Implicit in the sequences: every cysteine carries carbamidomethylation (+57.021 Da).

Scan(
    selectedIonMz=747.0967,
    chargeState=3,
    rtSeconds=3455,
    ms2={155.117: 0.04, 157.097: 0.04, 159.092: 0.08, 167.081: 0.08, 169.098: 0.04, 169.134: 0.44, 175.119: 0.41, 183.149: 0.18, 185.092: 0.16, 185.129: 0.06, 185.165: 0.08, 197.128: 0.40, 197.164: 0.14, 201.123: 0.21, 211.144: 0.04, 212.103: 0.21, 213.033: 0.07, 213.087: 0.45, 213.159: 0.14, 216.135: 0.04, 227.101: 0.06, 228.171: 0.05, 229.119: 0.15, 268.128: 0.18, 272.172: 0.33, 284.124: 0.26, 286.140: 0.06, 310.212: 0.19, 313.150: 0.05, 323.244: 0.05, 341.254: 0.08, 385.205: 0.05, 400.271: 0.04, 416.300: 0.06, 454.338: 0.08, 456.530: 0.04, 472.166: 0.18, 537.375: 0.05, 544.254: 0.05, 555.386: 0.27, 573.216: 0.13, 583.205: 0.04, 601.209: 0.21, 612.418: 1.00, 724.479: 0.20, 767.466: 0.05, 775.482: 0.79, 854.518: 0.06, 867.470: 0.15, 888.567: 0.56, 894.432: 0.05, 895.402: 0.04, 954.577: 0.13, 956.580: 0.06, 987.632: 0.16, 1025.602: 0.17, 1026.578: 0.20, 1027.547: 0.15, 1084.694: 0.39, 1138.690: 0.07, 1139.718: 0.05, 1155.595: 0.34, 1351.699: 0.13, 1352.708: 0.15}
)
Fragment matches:
612.418 → y5
775.482 → y6
888.567 → y7
213.087 → int PD
169.134 → int PV-CO
175.119 → y1
197.128 → int PV
1084.694 → y9
1155.595 → b11
555.386 → b5
601.209 → int PDSGDE
310.212 → int PVI
472.166 → int PDSGD
185.092 → int PD-CO
987.632 → y8
1352.708 → b13 13C
213.159 → int VI
1351.699 → b13
341.254 → b3
454.338 → b4
185.165 → int VI-CO
227.101 → int EP
416.300 → y3
323.244 → b3-H2O
537.375 → b5-H2O
228.171 → b2
767.466 → b7
211.144 → b2-NH3
First choice: KVILTPDSGDEPVIYPVLKR - 99%
Mods: none
Monoisotopic mass: 2238.2624 Da
Mass error: +2.6 ppm
Explained intensity: 64%
Cleavages seen: 12 of 19
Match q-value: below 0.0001
Neutral mass: 2238.268 Da
Residues whose order the peaks leave open: K1-V2, P6-D7, S8-E11, P16-V17, L18-K19

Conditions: The sample was sourced from Microbacterium sp. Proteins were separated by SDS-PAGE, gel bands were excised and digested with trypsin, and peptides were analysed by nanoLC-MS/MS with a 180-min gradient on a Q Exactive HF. The sample: strain: HG3. Digestion protease: trypsin. For these measurements the instrument was Q Exactive HF.